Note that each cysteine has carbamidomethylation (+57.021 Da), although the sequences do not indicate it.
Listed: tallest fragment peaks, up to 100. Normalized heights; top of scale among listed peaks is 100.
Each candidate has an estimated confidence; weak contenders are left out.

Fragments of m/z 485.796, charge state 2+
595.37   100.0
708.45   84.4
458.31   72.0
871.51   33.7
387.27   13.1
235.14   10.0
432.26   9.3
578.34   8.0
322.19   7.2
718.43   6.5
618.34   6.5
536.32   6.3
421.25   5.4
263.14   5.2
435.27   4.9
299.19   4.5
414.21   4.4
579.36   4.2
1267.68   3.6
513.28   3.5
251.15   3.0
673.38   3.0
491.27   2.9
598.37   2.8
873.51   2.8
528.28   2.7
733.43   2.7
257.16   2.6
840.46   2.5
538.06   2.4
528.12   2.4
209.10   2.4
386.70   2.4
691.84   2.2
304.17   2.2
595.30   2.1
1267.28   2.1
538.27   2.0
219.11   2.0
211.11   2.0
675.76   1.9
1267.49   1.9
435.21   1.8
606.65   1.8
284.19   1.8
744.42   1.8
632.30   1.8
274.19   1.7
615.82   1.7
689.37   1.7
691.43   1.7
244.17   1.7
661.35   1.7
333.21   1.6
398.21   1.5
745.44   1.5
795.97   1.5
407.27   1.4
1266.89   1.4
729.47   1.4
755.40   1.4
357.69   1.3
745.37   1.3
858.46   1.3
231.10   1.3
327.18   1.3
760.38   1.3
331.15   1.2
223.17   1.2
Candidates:
  VYLHAIVR: tentative
  VYLHALVR: tentative
Peaks accounted for (top candidate):
mz,ion
209.10,internal HA
235.14,a2
251.15,internal LH
257.16,y2-NH3
263.14,b2
274.19,y2
284.19,internal AIV
322.19,internal LHA
387.27,y3
414.21,internal YLH
421.25,internal HAIV
435.27,internal LHAI
458.31,y4
513.28,b4
578.34,y5-NH3
595.37,y5
708.45,y6
871.51,y7

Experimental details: Species sampled: Mus musculus. Sample conditions: treatment: proximity-dependent biotinylation of Lima1 interactors; extract: anti-biotin antibody enrichment of biotinylated peptides. Proteins were subjected to digestion with trypsin. The instrument in this experiment was timsTOF Pro. Note that fragments of known charge are reported as if singly charged.